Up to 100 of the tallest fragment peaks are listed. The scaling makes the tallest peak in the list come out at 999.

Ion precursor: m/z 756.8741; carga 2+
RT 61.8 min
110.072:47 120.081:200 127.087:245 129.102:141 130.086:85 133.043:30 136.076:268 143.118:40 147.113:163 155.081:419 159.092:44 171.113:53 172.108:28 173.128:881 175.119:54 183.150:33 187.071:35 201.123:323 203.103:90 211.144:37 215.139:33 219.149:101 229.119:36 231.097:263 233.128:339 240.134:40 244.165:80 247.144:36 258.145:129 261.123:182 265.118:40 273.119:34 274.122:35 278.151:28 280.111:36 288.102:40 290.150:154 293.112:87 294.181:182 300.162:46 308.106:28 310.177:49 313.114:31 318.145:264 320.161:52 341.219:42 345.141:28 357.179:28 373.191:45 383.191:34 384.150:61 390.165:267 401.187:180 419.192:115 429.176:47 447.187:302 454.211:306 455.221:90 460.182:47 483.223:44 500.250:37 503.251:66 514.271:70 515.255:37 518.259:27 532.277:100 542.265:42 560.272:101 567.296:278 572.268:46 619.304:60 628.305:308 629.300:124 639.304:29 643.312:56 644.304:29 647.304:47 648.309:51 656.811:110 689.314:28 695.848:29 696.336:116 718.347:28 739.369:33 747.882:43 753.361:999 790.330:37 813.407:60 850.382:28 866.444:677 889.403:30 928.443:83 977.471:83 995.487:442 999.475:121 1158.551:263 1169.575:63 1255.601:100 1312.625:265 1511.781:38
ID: SLGPYEIGELC(cam)FK [99%]
Mods: carbamidomethylation on C11; Precursor error: +0.4 ppm; Matched intensity: 75%; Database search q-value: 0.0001; Protein: Luciferin 4-monooxygenase (PSYICH_LOCUS13483, A0A9P0D2T8); Position in protein: 378-390; Species: Psylliodes chrysocephalus; Neutral mass: 1511.734 Da
Annotated peaks: y6 (753.36), a2 (173.13), y7 (866.44), y8 (995.49), internal GP (155.08), internal PY-28 (233.13), b2 (201.12), y10^2+ (628.31), y3 (454.21), internal GPYE (447.19), y4 (567.30), imm Y (136.08), internal PYE (390.17), y11 (1312.63), internal GPY (318.15), y9 (1158.55), internal GP-28 (127.09), imm F (120.08), y2 (294.18), internal PY (261.12), y1 (147.11), y1-18 (129.10), b3 (258.15), y5 (696.34), y11^2+ (656.81), internal PYEIG (560.27), y10 (1255.60), internal YE (293.11), y1-17 (130.09), b9-18 (928.44), y8-18 (977.47), internal PYEI (503.25), y10-18^2+ (619.30), internal LG (171.11), y11-17^2+ (648.31), b6 (647.30), internal LG-28 (143.12), b3-18 (240.13), internal YE-28 (265.12), b5-18 (500.25), internal C(cam)F-28 (280.11), internal LC(cam) (274.12), internal GE (187.07), imm C(cam) (133.04), internal PYEIGE (689.31), internal C(cam)F (308.11), b5 (518.26)

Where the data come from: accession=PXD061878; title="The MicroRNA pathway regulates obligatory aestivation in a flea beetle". Sample: Psylliodes chrysocephalus. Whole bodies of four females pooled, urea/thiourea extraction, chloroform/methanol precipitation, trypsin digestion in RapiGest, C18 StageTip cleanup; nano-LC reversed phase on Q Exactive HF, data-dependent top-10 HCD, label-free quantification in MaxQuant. Recorded for this sample: material: whole body, adult females (pool of 4). Protease for the digest: trypsin. MS2 fragmentation method: HCD.